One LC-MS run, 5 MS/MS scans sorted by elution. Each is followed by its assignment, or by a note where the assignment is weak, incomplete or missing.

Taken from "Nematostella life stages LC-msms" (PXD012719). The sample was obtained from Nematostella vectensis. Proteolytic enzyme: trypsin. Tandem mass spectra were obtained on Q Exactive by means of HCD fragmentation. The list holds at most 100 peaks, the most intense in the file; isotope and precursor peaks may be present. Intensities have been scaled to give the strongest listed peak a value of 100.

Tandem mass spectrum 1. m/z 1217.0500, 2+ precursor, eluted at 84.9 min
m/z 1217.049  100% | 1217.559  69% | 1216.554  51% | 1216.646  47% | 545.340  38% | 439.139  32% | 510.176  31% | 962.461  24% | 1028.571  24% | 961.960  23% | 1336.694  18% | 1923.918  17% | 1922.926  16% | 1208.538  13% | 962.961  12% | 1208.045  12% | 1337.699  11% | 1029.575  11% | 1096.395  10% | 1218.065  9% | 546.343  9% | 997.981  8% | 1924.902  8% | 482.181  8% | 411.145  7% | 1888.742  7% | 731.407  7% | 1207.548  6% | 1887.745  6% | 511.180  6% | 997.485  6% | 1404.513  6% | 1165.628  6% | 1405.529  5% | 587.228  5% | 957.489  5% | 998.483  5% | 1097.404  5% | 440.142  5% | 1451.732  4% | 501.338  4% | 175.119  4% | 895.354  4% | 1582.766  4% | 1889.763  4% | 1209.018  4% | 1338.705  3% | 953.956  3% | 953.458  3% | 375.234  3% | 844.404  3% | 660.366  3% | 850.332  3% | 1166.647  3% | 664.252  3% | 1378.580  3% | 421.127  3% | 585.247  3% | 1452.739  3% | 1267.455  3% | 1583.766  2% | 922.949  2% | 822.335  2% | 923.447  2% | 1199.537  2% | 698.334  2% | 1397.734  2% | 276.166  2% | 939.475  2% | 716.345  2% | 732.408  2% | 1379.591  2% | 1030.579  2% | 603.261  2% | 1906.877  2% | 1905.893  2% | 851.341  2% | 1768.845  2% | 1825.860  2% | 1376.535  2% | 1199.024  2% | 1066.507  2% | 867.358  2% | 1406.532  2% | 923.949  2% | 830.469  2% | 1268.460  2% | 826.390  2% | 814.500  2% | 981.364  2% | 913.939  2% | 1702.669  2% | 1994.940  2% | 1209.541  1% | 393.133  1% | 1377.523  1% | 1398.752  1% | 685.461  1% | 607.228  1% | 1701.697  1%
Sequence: C[Pyro-carbamidomethyl]GTHAPGWMEGSHPTVAEGIVTR (0.70)
Observed mass: 2432.085 Da
Explained peaks: 175.119 y1 +R, 276.166 y2 +T, 375.234 y3 +V, 545.340 y5 +GI, 913.939 y17(2+), 1994.940 y19 +AP, 997.981 y19(2+), 1066.507 y20(2+) +H, 439.139 b4, 510.176 b5 +A, 607.228 b6 +P, 664.252 b7 +G, 850.332 b8 +W, 981.364 b9 +M, 1905.893 y18-H2O, 953.458 y18-H2O(2+), 421.127 b4-H2O, 411.145 a4, 482.181 a5, 822.335 a8, 1208.045 parent-H2O(2+), 1217.049 parent(2+), 440.142 b4 M+1, 511.180 b5 M+1, 546.343 y5 M+1, 851.341 b8 M+1, 953.956 y18-H2O(2+) M+1, 998.483 y19(2+) M+1, 1208.538 parent-H2O(2+) M+1, 1217.559 parent(2+) M+1, 1218.065 parent(2+) M+2

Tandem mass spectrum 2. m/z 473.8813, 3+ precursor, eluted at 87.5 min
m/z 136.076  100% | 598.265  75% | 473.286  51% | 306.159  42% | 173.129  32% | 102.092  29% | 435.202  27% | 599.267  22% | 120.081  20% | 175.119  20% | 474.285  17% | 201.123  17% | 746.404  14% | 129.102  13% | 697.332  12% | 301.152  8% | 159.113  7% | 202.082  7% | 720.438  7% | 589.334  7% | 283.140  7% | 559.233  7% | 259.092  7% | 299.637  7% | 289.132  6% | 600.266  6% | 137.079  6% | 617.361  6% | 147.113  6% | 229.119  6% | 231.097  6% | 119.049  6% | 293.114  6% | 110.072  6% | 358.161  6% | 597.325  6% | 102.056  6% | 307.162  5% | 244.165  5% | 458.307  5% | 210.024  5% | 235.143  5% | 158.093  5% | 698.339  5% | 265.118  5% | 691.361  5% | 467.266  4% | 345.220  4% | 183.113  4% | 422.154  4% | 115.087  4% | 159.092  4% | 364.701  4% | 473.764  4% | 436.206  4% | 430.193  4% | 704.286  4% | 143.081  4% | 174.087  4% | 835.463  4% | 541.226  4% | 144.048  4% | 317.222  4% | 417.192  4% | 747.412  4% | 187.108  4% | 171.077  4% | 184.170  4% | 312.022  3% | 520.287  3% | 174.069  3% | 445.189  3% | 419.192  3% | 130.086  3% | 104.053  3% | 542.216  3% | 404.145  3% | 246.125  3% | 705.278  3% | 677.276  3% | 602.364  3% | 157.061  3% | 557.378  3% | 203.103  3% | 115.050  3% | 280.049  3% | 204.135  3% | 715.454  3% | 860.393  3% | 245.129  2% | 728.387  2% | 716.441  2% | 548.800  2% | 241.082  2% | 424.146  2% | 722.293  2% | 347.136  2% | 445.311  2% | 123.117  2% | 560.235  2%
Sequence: NSVEEYVYEMR as its M+1 isotope (0.99)
Modified residues: none
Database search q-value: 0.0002
Observed mass: 1418.622 Da (M+1 peak)
Explained peaks: 175.119 y1 +R, 306.159 y2 +M, 435.202 y3 +E, 598.265 y4 +Y, 299.637 y4(2+), 697.332 y5 +V, 860.393 y6 +Y, 202.082 b2 +NS, 301.152 b3 +V, 430.193 b4 +E, 559.233 b5 +E, 722.293 b6 +Y, 158.093 y1-NH3, 289.132 y2-NH3, 417.192 y3-H2O, 283.140 b3-H2O, 541.226 b5-H2O, 704.286 b6-H2O, 705.278 b6-NH3, 174.087 a2, 159.113 internal SV-CO, 187.108 internal SV, 201.123 internal VE-CO, 229.119 internal VE, 231.097 internal EE-CO, 241.082 internal EE-H2O, 259.092 internal EE, 265.118 internal EY-CO, 293.114 internal EY, 358.161 internal VEE, 404.145 internal EEY-H2O, 422.154 internal EEY, 445.189 internal SVEE, 102.056 imm. E, 104.053 imm. M, 136.076 imm. Y, 137.079 imm. Y M+1, 307.162 y2 M+1, 436.206 y3 M+1, 560.235 b5 M+1, 599.267 y4 M+1, 600.266 y4 M+2, 698.339 y5 M+1

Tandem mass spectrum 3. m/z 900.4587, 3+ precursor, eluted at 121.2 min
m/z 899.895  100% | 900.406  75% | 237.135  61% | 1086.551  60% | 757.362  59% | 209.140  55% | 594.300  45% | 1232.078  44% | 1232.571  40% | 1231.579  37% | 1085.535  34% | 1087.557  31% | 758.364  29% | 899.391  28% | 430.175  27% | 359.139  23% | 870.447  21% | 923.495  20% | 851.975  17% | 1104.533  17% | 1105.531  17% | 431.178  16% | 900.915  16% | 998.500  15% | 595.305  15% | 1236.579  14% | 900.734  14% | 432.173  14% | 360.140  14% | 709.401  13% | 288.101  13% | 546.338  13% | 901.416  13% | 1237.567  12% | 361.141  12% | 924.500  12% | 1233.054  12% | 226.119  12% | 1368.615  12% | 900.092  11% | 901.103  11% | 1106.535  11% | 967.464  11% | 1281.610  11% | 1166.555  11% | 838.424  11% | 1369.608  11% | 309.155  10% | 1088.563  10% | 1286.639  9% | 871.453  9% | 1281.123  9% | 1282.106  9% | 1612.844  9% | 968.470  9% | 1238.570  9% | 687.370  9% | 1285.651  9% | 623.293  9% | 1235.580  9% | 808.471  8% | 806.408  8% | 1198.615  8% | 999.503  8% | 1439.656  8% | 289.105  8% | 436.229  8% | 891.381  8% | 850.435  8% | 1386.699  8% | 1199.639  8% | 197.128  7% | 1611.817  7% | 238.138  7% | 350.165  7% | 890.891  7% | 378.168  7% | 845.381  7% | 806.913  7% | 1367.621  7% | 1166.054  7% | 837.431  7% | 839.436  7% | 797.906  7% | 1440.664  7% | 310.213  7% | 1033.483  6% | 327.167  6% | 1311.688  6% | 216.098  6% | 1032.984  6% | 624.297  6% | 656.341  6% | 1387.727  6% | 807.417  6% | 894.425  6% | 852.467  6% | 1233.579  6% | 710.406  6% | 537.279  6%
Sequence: HVPVIYVDYPGATSLSQIYGTFNR as its M+2 isotope (0.99)
Modified residues: none
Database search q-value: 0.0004
Observed mass: 2698.354 Da (M+2 peak)
Explained peaks: 436.229 y3 +FNR, 537.279 y4 +T, 594.300 y5 +G, 757.362 y6 +Y, 870.447 y7 +I, 998.500 y8 +Q, 1085.535 y9 +S, 1198.615 y10 +L, 1285.651 y11 +S, 1386.699 y12 +T, 1611.817 y15 +PGA, 806.408 y15(2+), 237.135 b2 +HV, 546.338 b5 +PVI, 709.401 b6 +Y, 808.471 b7 +V, 923.495 b8 +D, 1086.551 b9 +Y, 1311.688 b12 +PGA, 656.341 b12(2+), 1612.844 b15 +TSL, 850.435 b16(2+) +S, 797.906 b15-H2O(2+), 209.140 a2, 197.128 internal VP, 216.098 internal SQ, 226.119 internal PGA, 310.213 internal PVI, 327.167 internal PGAT, 378.168 internal YVD, 687.370 internal PVIYVD, 238.138 b2 M+1, 595.305 y5 M+1, 710.406 b6 M+1, 758.364 y6 M+1, 806.913 y15(2+) M+1, 807.417 y15(2+) M+2, 871.453 y7 M+1, 924.500 b8 M+1, 999.503 y8 M+1, 1087.557 b9 M+1, 1088.563 b9 M+2

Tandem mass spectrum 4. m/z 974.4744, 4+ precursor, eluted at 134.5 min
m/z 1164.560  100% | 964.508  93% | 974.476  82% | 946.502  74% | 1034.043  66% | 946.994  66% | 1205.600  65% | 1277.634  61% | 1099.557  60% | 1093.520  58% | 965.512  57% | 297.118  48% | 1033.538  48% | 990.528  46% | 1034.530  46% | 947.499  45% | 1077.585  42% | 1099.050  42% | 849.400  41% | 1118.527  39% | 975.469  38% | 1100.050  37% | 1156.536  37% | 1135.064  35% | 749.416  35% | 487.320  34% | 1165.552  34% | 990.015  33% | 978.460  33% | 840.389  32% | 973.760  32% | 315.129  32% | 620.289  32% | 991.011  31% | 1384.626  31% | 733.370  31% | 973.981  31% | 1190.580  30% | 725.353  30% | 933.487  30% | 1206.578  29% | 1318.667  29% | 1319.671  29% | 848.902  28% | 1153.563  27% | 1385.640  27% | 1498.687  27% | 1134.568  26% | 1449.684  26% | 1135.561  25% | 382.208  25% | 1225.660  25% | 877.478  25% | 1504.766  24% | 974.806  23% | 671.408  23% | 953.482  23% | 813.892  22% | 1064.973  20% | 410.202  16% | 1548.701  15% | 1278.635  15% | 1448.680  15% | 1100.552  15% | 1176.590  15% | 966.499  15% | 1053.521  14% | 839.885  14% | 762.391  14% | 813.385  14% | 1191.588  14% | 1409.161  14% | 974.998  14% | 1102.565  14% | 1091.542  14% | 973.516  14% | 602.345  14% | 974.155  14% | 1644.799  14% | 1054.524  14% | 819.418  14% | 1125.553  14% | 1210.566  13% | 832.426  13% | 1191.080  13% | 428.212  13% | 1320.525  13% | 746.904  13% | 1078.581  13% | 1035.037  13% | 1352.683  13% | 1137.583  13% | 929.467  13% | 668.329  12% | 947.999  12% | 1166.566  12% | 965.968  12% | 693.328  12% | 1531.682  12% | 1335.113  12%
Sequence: EANLLNSIHDNFEQAMSSPANKEQFLSQFDQIVK as its M+2 isotope (0.98)
Modified residues: none
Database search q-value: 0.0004
Observed mass: 3893.868 Da (M+2 peak)
Explained peaks: 487.320 y4, 602.345 y5 +D, 749.416 y6 +F, 877.478 y7 +Q, 964.508 y8 +S, 1077.585 y9 +L, 946.502 y16(2+), 990.015 y17(2+) +S, 1033.538 y18(2+) +S, 1099.050 y19(2+) +M, 1134.568 y20(2+) +A, 929.467 y24(3+), 315.129 b3 +EAN, 428.212 b4 +L, 813.385 b14(2+), 848.902 b15(2+) +A, 1206.578 b22(2+), 1335.113 b24(2+) +EQ, 1125.553 y20-H2O(2+), 297.118 b3-H2O, 410.202 b4-H2O, 725.353 b7-NH3, 839.885 b15-H2O(2+), 840.389 b15-NH3(2+), 973.981 parent(4+), 813.892 b14(2+) M+1, 849.400 b15(2+) M+1, 965.512 y8 M+1, 1034.043 y18(2+) M+1, 1078.581 y9 M+1, 1099.557 y19(2+) M+1, 1100.050 y19(2+) M+2, 1100.552 y19(2+) M+3, 1135.064 y20(2+) M+1, 1135.561 y20(2+) M+2

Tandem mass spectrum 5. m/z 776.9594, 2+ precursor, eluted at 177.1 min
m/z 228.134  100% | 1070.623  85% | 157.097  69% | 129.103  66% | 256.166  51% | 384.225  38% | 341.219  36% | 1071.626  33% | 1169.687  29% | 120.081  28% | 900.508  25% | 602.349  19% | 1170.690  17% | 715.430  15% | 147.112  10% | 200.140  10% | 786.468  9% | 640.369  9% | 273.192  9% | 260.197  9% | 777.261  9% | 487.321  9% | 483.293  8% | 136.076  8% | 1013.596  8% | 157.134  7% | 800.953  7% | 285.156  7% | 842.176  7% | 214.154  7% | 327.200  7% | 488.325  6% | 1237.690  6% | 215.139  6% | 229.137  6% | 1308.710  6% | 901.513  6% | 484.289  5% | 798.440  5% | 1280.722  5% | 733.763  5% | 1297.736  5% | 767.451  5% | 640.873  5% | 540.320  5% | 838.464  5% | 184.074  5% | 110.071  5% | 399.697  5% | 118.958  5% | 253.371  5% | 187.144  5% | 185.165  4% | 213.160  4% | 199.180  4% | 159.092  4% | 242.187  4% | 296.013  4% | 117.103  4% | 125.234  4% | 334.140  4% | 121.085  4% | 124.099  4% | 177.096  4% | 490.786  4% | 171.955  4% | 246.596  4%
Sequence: [Carbamyl]-IVQVGLNALDNILK (0.90)
Modified residues: carbamylation on the N-terminus
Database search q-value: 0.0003
Observed mass: 1551.904 Da
Explained peaks: 147.112 y1 +K, 260.197 y2 +L, 487.321 y4 +NI, 602.349 y5 +D, 715.430 y6 +L, 786.468 y7 +A, 900.508 y8 +N, 1013.596 y9 +L, 1070.623 y10 +G, 1169.687 y11 +V, 1297.736 y12 +Q, 157.097 b1 +[Carbamyl]-I, 256.166 b2 +V, 384.225 b3 +Q, 483.293 b4 +V, 540.320 b5 +G, 767.451 b7 +LN, 838.464 b8 +A, 242.187 y2-H2O, 1280.722 y12-NH3, 640.369 y12-H2O(2+), 129.103 a1, 200.140 internal VQ-CO, 228.134 internal VQ, 285.156 internal QVG, 327.200 internal VQV, 341.219 internal NIL, 229.137 internal VQ M+1, 640.873 y12-H2O(2+) M+1, 901.513 y8 M+1, 1071.626 y10 M+1, 1170.690 y11 M+1